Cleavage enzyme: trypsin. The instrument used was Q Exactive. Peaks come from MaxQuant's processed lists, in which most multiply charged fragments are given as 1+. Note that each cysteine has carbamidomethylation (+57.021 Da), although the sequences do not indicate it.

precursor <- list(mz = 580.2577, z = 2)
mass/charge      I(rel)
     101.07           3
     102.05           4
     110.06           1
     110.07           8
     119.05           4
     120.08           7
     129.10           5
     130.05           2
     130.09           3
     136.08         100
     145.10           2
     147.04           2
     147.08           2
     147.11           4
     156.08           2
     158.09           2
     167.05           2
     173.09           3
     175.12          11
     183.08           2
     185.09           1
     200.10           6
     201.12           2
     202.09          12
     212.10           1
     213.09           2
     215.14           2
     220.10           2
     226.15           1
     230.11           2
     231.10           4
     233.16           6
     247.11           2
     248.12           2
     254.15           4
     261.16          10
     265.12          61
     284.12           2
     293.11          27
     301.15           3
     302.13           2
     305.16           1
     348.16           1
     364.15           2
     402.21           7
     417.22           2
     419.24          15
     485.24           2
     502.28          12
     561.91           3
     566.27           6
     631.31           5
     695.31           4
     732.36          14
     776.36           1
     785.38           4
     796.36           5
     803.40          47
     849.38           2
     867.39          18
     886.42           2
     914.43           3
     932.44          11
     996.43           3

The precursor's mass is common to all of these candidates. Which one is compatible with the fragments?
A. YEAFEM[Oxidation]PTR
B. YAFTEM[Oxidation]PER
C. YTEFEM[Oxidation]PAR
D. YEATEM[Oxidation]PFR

YEATEM[Oxidation]PFR, labeled D. The matched b and y ions number 6 for A, 2 for B, 3 for C and 10 for D.

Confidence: firm, 99%
Fragment annotation: 175.12 y1 +R, 419.24 y3 +PF, 566.27 y4 +M[Oxidation], 695.31 y5 +E, 348.16 y5++, 796.36 y6 +T, 867.39 y7 +A, 996.43 y8 +E, 293.11 b2 +YE, 364.15 b3 +A, 158.09 y1-NH3, 305.16 y2-NH3, 402.21 y3-NH3, 502.28 y4-CH4SO, 631.31 y5-CH4SO, 732.36 y6-CH4SO, 803.40 y7-CH4SO, 849.38 y7-H2O, 932.44 y8-CH4SO, 265.12 a2, 145.10 int. AT-CO, 173.09 int. AT, 213.09 int. TE-H2O, 231.10 int. TE, 284.12 int. EAT-H2O, 302.13 int. EAT, 102.05 imm(E), 120.08 imm(F), 136.08 imm(Y)